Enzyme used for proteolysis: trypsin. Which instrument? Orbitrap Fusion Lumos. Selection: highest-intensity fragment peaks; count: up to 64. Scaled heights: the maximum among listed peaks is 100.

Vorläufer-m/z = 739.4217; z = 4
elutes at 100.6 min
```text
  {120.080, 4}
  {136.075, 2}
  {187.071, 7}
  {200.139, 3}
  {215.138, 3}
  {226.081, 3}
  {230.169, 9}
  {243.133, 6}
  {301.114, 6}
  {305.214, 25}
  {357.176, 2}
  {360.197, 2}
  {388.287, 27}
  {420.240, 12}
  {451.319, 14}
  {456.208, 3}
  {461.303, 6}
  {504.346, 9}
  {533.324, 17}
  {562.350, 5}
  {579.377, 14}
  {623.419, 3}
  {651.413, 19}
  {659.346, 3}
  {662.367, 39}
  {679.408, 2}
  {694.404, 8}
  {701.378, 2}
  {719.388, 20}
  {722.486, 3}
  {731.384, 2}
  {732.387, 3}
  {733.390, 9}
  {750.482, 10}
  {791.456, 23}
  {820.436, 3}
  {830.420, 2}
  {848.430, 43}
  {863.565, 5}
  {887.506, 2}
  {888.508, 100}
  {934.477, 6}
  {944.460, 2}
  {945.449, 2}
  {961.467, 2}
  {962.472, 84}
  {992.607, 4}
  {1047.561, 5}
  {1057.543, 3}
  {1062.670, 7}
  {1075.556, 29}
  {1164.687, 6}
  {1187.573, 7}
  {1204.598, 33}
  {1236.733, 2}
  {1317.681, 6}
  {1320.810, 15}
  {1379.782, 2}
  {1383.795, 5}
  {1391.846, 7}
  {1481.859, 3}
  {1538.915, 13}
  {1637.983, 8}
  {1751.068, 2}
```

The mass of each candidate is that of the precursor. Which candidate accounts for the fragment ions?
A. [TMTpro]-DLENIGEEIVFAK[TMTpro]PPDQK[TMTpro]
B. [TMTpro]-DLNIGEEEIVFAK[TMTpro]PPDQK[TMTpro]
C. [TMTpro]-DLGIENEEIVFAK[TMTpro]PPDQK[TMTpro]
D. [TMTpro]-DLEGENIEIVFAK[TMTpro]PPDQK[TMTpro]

Candidate D, [TMTpro]-DLEGENIEIVFAK[TMTpro]PPDQK[TMTpro]. Matches (b and y ions) = 16 for A, 15 for B, 15 for C and 19 for D.

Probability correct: 99%
Labelled peaks:
120.080 → imm F
187.071 → int EG
215.138 → int LE-CO
243.133 → int LE
301.114 → int GEN
305.214 → whole tag
357.176 → int ENI
420.240 → b1
451.319 → y1
504.346 → int AK[TMTpro]
533.324 → b2
562.350 → y2-NH3
579.377 → y2
651.413 → int FAK[TMTpro]
662.367 → b3
694.404 → y3
701.378 → b4-H2O
719.388 → b4
750.482 → int VFAK[TMTpro]
791.456 → y4
820.436 → a5
830.420 → b5-H2O
848.430 → b5
888.508 → y5
934.477 → a6
944.460 → b6-H2O
945.449 → b6-NH3
962.472 → b6
1047.561 → a7
1057.543 → b7-H2O
1075.556 → b7
1187.573 → b8-NH3
1204.598 → b8
1317.681 → b9
1320.810 → y6
1391.846 → y7
1538.915 → y8
1637.983 → y9
1751.068 → y10